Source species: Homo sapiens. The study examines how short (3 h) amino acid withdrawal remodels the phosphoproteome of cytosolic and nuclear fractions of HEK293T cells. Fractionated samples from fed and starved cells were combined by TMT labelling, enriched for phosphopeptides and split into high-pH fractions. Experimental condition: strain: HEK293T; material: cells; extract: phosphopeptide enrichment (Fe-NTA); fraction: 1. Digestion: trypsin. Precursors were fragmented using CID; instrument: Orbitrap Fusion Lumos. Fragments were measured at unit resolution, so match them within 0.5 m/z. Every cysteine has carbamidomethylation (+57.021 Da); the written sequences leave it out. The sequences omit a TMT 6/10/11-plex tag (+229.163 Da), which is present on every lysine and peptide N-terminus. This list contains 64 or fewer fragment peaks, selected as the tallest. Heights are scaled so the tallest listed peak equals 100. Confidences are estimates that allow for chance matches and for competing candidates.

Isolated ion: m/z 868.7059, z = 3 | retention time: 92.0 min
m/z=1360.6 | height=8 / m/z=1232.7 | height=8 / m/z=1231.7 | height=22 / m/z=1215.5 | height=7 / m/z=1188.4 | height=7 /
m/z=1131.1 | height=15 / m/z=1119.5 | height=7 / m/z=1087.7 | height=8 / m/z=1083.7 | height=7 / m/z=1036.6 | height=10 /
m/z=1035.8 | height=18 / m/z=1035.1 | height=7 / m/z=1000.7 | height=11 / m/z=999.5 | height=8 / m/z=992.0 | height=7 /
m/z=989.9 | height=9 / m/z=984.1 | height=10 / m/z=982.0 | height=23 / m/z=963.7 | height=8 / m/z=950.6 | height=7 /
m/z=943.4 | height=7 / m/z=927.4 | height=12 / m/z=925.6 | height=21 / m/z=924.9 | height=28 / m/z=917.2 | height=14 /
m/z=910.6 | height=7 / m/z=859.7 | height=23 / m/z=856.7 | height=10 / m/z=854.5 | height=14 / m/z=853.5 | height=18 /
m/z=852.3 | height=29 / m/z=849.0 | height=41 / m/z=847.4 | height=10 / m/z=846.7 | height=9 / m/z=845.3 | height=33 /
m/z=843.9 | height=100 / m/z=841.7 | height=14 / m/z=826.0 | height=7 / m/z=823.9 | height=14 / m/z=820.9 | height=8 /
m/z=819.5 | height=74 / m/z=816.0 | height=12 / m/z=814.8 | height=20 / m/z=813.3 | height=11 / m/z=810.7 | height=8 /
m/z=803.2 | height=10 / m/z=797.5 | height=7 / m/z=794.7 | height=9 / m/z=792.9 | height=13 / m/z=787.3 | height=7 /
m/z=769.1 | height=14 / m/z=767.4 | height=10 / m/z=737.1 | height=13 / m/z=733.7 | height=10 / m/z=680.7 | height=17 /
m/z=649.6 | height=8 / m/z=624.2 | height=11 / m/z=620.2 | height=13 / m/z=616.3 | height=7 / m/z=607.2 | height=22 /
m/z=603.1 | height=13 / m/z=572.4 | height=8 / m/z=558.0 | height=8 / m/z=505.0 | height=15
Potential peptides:
1. AEEVEDETVELDVS(ph)DEEMAR (90%)
Elemental formula: C100[13C]4H168N24[15N]O48PS
Theoretical neutral mass: 2603.1036 Da
Precursor error: -3.0 ppm
Neutral mass: 2603.096 Da
Identified fragments: 680.7: b10^2 | 737.1: y12^2 or b11^2 | 794.7: b12^2 | 819.5: y7-H3PO4 | 852.3: y14^2 | 917.2: y7 | 924.9: y16-H3PO4^2 | 1131.1: b18-H3PO4^2 or y9 | 1215.5: b19^2 | 1231.7: b9 | 1232.7: b9 13C | 1360.6: b10